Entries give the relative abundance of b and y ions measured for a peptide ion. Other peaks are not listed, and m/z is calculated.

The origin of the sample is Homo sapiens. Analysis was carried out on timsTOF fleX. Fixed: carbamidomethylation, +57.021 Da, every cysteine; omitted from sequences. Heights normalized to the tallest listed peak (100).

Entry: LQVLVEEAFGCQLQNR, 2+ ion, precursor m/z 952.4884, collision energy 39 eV
242.150:38 b2
289.162:70 y2
341.218:47 b3
417.220:59 y3
454.302:32 b4
530.305:100 y4
553.371:21 b5
658.363:13 y5
682.413:46 b6
811.456:79 b7
818.394:47 y6
875.415:63 y7
882.493:71 b8
1022.484:34 y8
1029.562:55 b9
1093.521:45 y9
1222.563:43 y10
1351.606:65 y11
1563.758:24 y13

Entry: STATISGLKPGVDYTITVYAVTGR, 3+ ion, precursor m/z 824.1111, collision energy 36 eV
333.188:9 y3
361.172:8 b4
383.216:17 y7²⁺
432.257:11 y4
474.256:8 b5
490.282:11 y9²⁺
503.294:32 y5
540.806:11 y10²⁺
561.288:7 b6
614.333:11 b13²⁺
618.309:13 b7
622.338:14 y11²⁺
666.357:100 y6
695.864:8 b14²⁺
729.385:10 y13²⁺
731.393:16 b8
746.388:15 b15²⁺
765.425:25 y7
802.930:11 b16²⁺
806.422:9 y15²⁺
853.454:21 b17²⁺
859.488:9 b9
866.473:28 y8
870.470:9 y16²⁺
902.988:8 b18²⁺
927.012:11 y17²⁺
955.523:17 y18²⁺
956.541:4 b10
979.557:4 y9
984.520:7 b19²⁺
999.039:29 y19²⁺
1055.581:15 y20²⁺
1080.605:13 y10
1106.105:14 y21²⁺
1112.631:5 b12
1141.623:11 y22²⁺
1227.658:10 b13
1243.668:4 y11
1358.695:1 y12
1390.721:6 b14
1491.769:7 b15
1514.785:6 y14
1604.853:4 b16
1611.838:4 y15

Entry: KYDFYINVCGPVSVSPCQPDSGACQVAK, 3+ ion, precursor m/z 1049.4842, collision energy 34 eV
317.218:64 y3
676.345:26 y6
709.314:100 y13²⁺
728.850:64 b12²⁺
733.366:48 y7
752.830:94 y14²⁺
802.364:87 y15²⁺
830.408:23 b6
845.880:62 y16²⁺
865.416:65 b15²⁺
993.958:55 b17²⁺
1032.478:52 y10
1043.520:57 b8
1052.466:63 y20²⁺
1057.987:61 b18²⁺
1160.536:22 y11
1164.027:68 b20²⁺
1203.550:46 b9
1207.543:59 b21²⁺
1215.564:68 y23²⁺
1417.620:9 y13
1465.151:41 b26²⁺
1504.652:33 y14

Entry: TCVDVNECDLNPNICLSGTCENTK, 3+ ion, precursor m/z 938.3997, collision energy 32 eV
361.154:40 b3
362.203:25 y3
448.693:50 y8²⁺
476.181:7 b4
491.246:54 y4
575.249:20 b5
585.250:51 y10²⁺
641.792:50 y11²⁺
651.277:38 y5
689.292:25 b6
698.813:27 y12²⁺
747.340:100 y13²⁺
752.324:31 y6
804.361:57 y14²⁺
809.346:86 y7
818.335:30 b7
896.378:78 y8
918.417:38 y16²⁺
978.366:26 b8
998.432:12 y17²⁺
1009.462:47 y9
1062.953:40 y18²⁺
1093.392:11 b9
1119.975:38 y19²⁺
1169.493:42 y10
1169.509:20 y20²⁺
1206.477:36 b10
1227.022:6 y21²⁺
1282.577:35 y11
1320.520:40 b11
1356.572:35 y23²⁺
1417.572:12 b12
1493.672:24 y13
1531.615:17 b13

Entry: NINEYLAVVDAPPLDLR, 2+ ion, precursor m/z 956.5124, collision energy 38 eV
471.220:64 b4
516.314:49 y4
634.283:40 b5
710.420:87 y6
747.367:12 b6
818.404:57 b7
896.484:40 y8
995.552:85 y9
1094.620:100 y10
1165.658:31 y11
1202.605:51 b11

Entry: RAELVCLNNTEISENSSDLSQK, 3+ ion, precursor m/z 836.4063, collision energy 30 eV
470.272:62 b4
475.287:55 y4
547.752:44 y10²⁺
590.314:67 y5
604.294:10 y11²⁺
650.819:100 b11²⁺
729.371:49 b6
750.877:64 b13²⁺
764.378:63 y7
872.420:62 b15²⁺
878.421:68 y8
915.936:37 b16²⁺
1094.496:77 y10
1300.631:38 b11
1336.623:45 y12

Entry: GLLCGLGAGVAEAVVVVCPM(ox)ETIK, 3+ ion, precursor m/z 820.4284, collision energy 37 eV
260.197:31 y2
444.228:39 b4
490.287:41 y4
497.241:78 y8²⁺
501.249:28 b5
546.775:31 y9²⁺
596.309:28 y10²⁺
614.333:28 b6
671.354:31 b7
734.375:65 y6
742.392:23 b8
781.402:13 y14²⁺
799.413:15 b9
894.406:100 y7
898.482:35 b10
923.476:17 y18²⁺
969.519:16 b11
980.018:44 y19²⁺
993.474:50 y8
1092.543:46 y9
1098.561:15 b12
1145.086:53 y22²⁺
1169.598:16 b13
1191.611:17 y10
1268.667:30 b14
1290.680:7 y11
1361.717:22 y12
1367.735:20 b15
1490.759:18 y13